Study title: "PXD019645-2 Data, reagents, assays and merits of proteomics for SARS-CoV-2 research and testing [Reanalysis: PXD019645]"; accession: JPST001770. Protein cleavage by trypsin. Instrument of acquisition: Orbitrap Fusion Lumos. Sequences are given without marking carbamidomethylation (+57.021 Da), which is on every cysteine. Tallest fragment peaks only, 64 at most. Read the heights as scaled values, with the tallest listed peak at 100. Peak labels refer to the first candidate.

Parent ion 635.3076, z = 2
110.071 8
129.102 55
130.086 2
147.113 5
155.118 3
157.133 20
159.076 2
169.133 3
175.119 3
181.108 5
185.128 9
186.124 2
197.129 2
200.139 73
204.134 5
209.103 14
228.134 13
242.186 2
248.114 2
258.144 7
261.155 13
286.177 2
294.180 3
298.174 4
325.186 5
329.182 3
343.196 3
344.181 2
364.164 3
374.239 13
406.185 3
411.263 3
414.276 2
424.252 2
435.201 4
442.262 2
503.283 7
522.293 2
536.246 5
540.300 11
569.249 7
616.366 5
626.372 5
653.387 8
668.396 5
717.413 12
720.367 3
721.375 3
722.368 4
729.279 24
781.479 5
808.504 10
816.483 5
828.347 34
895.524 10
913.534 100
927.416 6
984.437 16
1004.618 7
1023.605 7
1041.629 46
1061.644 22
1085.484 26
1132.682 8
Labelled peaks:
a2 157.133
y1 175.119
b2 185.128
internal TGV 258.144
b3 286.177
b4-H2O 325.186
b4 343.196
y3 406.185
b5-H2O 424.252
b5 442.262
y4 569.249
y5 729.279
y6 828.347
y7 927.416
y8 984.437
y9 1085.484
Best match: AITGVVCYACR, near certain, 99%
Molecular formula: C53H88N16O16S2; Calculated mass: 1268.6006 Da; Precursor mass error: +0.1 ppm; Intensity explained: 24%; Bond coverage: 8 of 10; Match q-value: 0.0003; Precursor neutral mass: 1268.601 Da; Order taken from the database: A1-I2, A9-C10